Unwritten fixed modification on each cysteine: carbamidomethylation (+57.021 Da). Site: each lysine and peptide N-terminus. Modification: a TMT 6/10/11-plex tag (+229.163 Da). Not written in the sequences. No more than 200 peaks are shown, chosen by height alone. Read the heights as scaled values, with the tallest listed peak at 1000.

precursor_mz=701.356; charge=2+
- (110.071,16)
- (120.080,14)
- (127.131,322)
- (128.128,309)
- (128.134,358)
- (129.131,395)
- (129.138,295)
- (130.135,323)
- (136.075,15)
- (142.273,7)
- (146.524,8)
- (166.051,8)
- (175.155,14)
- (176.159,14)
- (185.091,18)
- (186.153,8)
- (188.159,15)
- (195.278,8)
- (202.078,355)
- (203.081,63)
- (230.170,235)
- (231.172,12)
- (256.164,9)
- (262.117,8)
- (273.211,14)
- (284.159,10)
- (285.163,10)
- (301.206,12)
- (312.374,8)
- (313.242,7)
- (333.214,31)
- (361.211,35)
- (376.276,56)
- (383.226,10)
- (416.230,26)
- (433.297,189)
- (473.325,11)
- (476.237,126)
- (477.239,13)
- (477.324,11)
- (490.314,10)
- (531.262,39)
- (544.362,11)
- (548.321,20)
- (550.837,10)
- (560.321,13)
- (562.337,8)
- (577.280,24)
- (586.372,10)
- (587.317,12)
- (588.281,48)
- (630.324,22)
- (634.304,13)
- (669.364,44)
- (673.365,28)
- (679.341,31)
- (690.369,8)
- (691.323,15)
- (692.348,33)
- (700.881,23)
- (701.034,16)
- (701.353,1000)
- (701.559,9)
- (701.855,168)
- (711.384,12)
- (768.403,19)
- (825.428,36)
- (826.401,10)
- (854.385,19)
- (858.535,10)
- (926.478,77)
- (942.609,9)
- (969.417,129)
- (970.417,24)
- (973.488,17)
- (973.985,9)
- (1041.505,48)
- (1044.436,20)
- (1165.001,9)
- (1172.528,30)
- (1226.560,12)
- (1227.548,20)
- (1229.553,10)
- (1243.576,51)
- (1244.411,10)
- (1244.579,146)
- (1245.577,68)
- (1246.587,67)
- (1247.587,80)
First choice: MN[Deamidated]TGGYDGK, 99%
Intensity explained: 73%; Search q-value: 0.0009; Precursor neutral mass: 1400.697 Da
Fragment ions: tag reporter = 127.131, tag reporter = 128.128, tag reporter = 128.134, tag reporter = 129.131, tag reporter = 129.138, tag reporter = 130.135, imm(Y) = 136.075, whole tag = 230.170, whole tag iso1 = 231.172, a1 = 333.214, b1 = 361.211, y1 = 376.276, y2 = 433.297, b2 = 476.237, b2 iso1 = 477.239, y3 = 548.321, b3 = 577.280, b4 = 634.304, b5 = 691.323, precursor-H2O²⁺ = 692.348, precursor²⁺ = 701.353, precursor²⁺ iso1 = 701.855, y4 = 711.384, y5 = 768.403, y6 = 825.428, b6 = 854.385, y7 = 926.478, b7 = 969.417, b7 iso1 = 970.417, y8 = 1041.505

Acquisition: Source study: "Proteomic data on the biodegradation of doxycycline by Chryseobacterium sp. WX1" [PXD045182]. Source species: Chryseobacterium sp. P567. Recorded for this sample: strain: WX1; material: cells; time: 24 h; medium: doxycycline degradation medium. Proteolysis: trypsin. The instrument in this experiment was Orbitrap Exploris 480; ions were fragmented by HCD.